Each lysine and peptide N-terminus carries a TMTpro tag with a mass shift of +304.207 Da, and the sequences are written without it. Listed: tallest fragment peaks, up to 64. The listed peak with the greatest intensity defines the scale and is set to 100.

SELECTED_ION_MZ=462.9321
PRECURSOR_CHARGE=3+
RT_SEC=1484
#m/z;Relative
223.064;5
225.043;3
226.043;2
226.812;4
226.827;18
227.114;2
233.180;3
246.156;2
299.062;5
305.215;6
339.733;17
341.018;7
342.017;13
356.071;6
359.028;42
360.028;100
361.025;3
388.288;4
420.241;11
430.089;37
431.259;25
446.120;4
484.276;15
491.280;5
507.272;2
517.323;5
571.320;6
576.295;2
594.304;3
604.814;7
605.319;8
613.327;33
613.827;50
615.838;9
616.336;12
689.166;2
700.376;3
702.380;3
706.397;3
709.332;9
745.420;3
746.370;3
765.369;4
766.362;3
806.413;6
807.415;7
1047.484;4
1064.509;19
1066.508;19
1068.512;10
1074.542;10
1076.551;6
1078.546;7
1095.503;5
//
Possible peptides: {"DSSDKAR": "90%"}
Modifications: only the fixed ones; Chemical formula: C45[13C]14H101N13[15N]4O20; Theoretical neutral mass: 1385.7760 Da; Intensity explained: 12%; Bonds covered: 5 of 6; Protein match: Soluble lytic murein transglycosylase (Bd1285, Q6MNH0); Precursor neutral mass: 1385.774 Da; Residues the ladder does not order: A6-R7
Ions assigned:
246.16  y2
339.73  y3^2
484.28  y6^2
420.24  b1
507.27  b2
594.30  b3
709.33  b4
571.32  b5^2
576.30  b3-H2O
305.22  intact tag

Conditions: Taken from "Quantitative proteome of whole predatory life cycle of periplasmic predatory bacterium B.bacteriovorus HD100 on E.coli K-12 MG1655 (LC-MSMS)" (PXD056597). Derived from Bdellovibrio bacteriovorus HD100. Conditions of this sample: strain: HD100 and K-12 MG1655; material: cell pellet; genotype: wild type; medium: Ca/HEPES buffer. Protein digestion was performed with trypsin. Note that the instrument was Orbitrap Fusion Lumos.